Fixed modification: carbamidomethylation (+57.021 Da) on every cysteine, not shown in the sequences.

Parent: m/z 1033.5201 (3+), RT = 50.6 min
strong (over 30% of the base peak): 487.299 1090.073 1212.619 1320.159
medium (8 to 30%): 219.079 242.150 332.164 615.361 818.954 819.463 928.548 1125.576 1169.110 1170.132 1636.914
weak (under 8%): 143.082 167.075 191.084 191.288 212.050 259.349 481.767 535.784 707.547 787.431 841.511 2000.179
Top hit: SMIQSQSSAPTSQEPAYTLYSLIQPSRK (0.90)
PTMs: none; Calculated monoisotopic mass: 3097.5390 Da; Source protein: Natural killer cell receptor 2B4 (CD244, Q9BZW8); Protein positions: 298-325; Species: Homo sapiens; Measured neutral mass: 3097.538 Da; Order not fixed by the main ion series: S1-M2, S5-Q6, P10-E14, P15-Y20, P25-K28
Assignments:
191.08 a2+
219.08 b2+
242.15 internal IQ
332.16 b3+
487.30 y4+
615.36 y5+
818.95 y14++
841.51 y7+
928.55 y8+
1090.07 y19++
1125.58 y20++
1169.11 y21++
1212.62 y22++
1320.16 y24++
1636.91 y14+

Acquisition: Taxonomy: Homo sapiens. Peptide fragmentation: HCD.